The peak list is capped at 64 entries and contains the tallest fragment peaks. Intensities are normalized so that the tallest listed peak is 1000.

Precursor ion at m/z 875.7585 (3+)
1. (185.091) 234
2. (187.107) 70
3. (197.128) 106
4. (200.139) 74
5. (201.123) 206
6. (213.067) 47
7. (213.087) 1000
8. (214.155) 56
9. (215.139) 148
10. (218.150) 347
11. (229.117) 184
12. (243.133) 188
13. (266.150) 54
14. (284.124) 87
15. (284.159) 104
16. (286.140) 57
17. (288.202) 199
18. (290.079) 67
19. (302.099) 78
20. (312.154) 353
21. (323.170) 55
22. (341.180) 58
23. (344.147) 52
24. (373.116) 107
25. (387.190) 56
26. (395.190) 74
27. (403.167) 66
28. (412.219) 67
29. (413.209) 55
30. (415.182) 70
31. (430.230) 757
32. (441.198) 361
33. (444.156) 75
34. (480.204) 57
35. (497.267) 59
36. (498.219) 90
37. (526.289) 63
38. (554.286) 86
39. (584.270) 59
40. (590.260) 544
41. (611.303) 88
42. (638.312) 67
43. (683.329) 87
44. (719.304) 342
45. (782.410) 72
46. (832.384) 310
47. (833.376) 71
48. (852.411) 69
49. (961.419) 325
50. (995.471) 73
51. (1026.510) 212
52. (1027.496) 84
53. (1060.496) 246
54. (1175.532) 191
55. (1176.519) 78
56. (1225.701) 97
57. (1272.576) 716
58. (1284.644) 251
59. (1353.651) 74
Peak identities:
y2 218.150
y4 430.230
y5 590.260
y6 719.304
y7 832.384
y8 961.419
y9 1060.496
y10 1175.532
y11 1272.576
b2 243.133
b4 415.182
b11 1026.510
y2-H2O 200.139
y2-NH3 201.123
y4-H2O 412.219
b6-H2O 611.303
b9-H2O 852.411
a2 215.139
a4 387.190
int. PS 185.091
int. SV 187.107
int. VP 197.128
int. PD 213.087
int. DL 229.117
int. PSV-H2O 266.150
int. PDA 284.124
int. PSV 284.159
int. GDL 286.140
int. EC[Carbamidomethyl] 290.079
int. EGD 302.099
int. VPD 312.154
int. GPSV 341.180
int. DVE 344.147
int. C[Carbamidomethyl]PD 373.116
int. LEC[Carbamidomethyl] 403.167
int. EVPD 441.198
int. C[Carbamidomethyl]PDA 444.156
Peptide call: LEGDLTGPSVGVEVPDVELEC[Carbamidomethyl]PDAK
Probability correct: 99%
Alternative assignments: none
Monoisotopic mass: 2624.2527 Da; Error: +0.4 ppm; Explained intensity: 81%; Backbone bonds with an ion: 12 of 24; From protein: Neuroblast differentiation-associated protein AHNAK (AHNAK, Q09666); Protein's organism: Homo sapiens

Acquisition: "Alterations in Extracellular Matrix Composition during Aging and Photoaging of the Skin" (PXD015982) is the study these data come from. In terms of species, the sample is from Homo sapiens. Proteolytic enzyme: trypsin. The mass spectrometer was LTQ Orbitrap Velos.